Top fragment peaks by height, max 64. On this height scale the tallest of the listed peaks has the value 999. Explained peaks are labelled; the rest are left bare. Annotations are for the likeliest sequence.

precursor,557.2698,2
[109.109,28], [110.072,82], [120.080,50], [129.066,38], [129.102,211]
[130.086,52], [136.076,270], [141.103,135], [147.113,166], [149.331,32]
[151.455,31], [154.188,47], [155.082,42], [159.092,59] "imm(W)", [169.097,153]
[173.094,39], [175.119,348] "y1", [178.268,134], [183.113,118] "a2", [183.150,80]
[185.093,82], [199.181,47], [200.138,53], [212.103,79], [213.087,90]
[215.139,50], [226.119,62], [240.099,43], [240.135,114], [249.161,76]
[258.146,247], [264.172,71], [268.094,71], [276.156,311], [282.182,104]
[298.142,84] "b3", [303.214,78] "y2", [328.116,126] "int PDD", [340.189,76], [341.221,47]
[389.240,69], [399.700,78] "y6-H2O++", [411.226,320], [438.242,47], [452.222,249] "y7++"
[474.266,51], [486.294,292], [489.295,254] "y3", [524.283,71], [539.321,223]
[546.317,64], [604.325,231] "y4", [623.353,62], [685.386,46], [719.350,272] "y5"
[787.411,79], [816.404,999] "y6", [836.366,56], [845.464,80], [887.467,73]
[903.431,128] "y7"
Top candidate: (pyro)-QVSPDDWKR - almost certain, 99%
Mods: cyclisation to pyroglutamate on the N-terminus | Chemical formula: C49H72N14O16 | Monoisotopic mass: 1112.5251 Da | Mass error: -0.0 ppm | Matched intensity: 39% | Bonds covered: 7 of 8 | Residues the ladder does not order: Q1-V2

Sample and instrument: Organisms in this study: Homo sapiens and Mus musculus. Cleaved with trypsin. Measurements were performed with Orbitrap Fusion Lumos as the instrument. Peaks come from MaxQuant's processed lists, in which most multiply charged fragments are given as 1+.